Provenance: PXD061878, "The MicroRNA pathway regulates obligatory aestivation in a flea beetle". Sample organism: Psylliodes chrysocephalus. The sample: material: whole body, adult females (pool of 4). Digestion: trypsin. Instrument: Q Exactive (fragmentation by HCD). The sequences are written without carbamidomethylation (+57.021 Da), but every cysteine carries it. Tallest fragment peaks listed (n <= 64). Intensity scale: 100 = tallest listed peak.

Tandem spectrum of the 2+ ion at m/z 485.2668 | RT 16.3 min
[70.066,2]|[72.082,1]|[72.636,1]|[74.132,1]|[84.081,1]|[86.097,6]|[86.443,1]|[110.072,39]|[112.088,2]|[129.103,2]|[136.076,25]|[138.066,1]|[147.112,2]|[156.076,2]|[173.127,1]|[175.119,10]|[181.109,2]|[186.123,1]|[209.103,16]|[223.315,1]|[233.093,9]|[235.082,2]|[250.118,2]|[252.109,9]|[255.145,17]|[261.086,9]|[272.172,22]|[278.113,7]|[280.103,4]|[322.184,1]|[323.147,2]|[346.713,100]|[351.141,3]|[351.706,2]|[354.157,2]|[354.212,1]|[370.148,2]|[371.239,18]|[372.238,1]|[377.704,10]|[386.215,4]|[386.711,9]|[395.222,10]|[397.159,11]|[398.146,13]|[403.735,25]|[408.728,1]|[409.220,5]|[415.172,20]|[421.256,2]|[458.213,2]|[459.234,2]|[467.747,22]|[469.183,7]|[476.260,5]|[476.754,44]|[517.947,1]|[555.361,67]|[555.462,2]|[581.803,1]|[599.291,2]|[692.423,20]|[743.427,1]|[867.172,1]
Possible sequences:
  YNHAIVPR | 99%
PTMs: none
Formula: C44H68N14O11
Calculated monoisotopic mass: 968.5192 Da
Error: -0.2 ppm
Backbone bonds with an ion: 6 of 7
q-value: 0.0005
Observed mass: 968.519 Da
Order not fixed by the main ion series: A4-I5
Explained peaks: imm. P (70.07), imm. V (72.08), imm. L/I (86.10), imm. H (110.07), imm. R-NH3 (112.09), imm. Y (136.08), y1 (175.12), internal HA-CO (181.11), internal HA (209.10), a2 (250.12), internal NH (252.11), y2-NH3 (255.15), b2-NH3 (261.09), y2 (272.17), b2 (278.11), internal NHA (323.15), y6 2+ (346.71), y3-NH3 (354.21), y3 (371.24), y7-NH3 2+ (395.22), b3-H2O (397.16), b3-NH3 (398.15), y7 2+ (403.74), b3 (415.17), internal HAIV (421.26), b4-NH3 (469.18), precursor-H2O 2+ (476.26), precursor-NH3 2+ (476.75), y5 (555.36), b5 (599.29), y6 (692.42)